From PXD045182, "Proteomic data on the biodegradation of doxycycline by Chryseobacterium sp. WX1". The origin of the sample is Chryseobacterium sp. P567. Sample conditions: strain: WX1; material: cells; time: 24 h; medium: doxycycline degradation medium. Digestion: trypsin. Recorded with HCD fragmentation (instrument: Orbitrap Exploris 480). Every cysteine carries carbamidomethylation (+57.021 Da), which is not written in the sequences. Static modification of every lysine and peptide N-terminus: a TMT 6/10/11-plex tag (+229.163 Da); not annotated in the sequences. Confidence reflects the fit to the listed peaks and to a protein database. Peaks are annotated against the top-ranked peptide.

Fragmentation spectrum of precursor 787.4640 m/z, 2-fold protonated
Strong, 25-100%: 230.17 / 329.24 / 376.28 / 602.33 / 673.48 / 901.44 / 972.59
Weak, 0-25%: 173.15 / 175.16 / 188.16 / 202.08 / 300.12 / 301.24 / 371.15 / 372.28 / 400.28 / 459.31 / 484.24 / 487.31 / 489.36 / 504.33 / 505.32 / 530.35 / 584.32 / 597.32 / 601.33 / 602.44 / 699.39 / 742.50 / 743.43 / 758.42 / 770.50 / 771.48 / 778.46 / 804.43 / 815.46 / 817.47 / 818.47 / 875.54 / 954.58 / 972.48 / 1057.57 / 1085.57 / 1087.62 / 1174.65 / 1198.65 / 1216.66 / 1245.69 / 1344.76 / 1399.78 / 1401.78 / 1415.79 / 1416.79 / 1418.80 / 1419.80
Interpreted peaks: y1 +K at 376.28; y2 +I at 489.36; y3 +L at 602.44; y4 +A at 673.48; y6 +SN[+0.9840] at 875.54; y7 +P at 972.59; y8 +D at 1087.62; y9 +S at 1174.65; y10 +A at 1245.69; b1 +V at 329.24; b2 +A at 400.28; b3 +S at 487.31; b4 +D at 602.33; b5 +P at 699.39; b7 +SN[+0.9840] at 901.44; b8 +A at 972.48; b9 +L at 1085.57; b10 +I at 1198.65; y5-NH3 at 771.48; y7-H2O at 954.58; b4-H2O at 584.32; a1 at 301.24; a2 at 372.28; a3 at 459.31; a9 at 1057.57; p-H2O(2+) at 778.46; int SDP at 300.12; int ASDP at 371.15; int PSN[+0.9840]AL at 484.24; int PSN[+0.9840]ALI at 597.32; tag ion at 230.17
ID: VASDPSN[+0.9840]ALIK [99%]
PTMs: deamidation on N7
Molecular formula: C64[13C]8H122N14[15N]2O22
Error: +0.4 ppm
Matched intensity: 86%
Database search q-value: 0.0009
Measured neutral mass: 1572.913 Da